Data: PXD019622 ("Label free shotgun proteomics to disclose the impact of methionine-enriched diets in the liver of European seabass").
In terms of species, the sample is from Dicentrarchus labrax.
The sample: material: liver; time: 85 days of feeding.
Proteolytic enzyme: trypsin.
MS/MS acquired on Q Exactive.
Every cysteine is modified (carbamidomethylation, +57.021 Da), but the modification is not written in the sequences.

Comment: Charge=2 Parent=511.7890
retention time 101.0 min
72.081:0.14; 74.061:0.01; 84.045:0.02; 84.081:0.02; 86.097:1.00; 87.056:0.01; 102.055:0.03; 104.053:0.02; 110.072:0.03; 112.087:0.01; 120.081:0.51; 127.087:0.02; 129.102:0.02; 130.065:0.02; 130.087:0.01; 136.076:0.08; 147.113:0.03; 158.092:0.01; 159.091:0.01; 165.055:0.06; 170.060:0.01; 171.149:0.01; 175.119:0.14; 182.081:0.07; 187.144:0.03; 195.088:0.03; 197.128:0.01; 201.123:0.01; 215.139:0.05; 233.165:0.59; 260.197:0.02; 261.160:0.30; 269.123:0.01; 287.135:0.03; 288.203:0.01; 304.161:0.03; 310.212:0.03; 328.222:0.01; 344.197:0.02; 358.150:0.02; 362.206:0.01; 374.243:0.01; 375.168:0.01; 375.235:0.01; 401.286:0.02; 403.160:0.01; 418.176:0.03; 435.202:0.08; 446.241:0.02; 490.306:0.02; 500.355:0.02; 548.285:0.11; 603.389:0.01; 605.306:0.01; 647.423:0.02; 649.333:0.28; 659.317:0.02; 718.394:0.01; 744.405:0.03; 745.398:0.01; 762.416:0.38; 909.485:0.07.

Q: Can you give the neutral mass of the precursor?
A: 1021.563 Da, where the mass equals 2 times (m/z − 1.00728).

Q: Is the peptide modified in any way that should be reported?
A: None.

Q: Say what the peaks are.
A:
m/z 175.119: y(1) +R
m/z 304.161: y(2) +E
m/z 435.202: y(3) +M
m/z 548.285: y(4) +L
m/z 649.333: y(5) +T
m/z 762.416: y(6) +L
m/z 909.485: y(7) +F
m/z 261.160: b(2) +IF
m/z 374.243: b(3) +L
m/z 158.092: y(1)-NH3
m/z 287.135: y(2)-NH3
m/z 418.176: y(3)-NH3
m/z 744.405: y(6)-H2O
m/z 446.241: y(7)-H2O++
m/z 233.165: a(2)
m/z 187.144: int LT-CO
m/z 197.128: int LT-H2O
m/z 215.139: int LT
m/z 310.212: int LTL-H2O
m/z 328.222: int LTL
m/z 344.197: int FLT-H2O
m/z 362.206: int FLT
m/z 74.061: imm T
m/z 84.045: imm E-H2O
m/z 86.097: imm L/I
m/z 102.055: imm E
m/z 104.053: imm M
m/z 112.087: imm R-NH3
m/z 120.081: imm F

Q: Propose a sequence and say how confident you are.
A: IFLTLMER
Conf.: 99%

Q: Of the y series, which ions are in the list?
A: y1, y2, y3, y4, y5, y6 and y7.

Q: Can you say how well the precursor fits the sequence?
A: Since the calculated m/z is 511.7888, the error works out to +0.4 ppm.

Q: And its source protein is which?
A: Epoxide hydrolase (ephx5, A0A8C4D8I4), residues 220 to 227.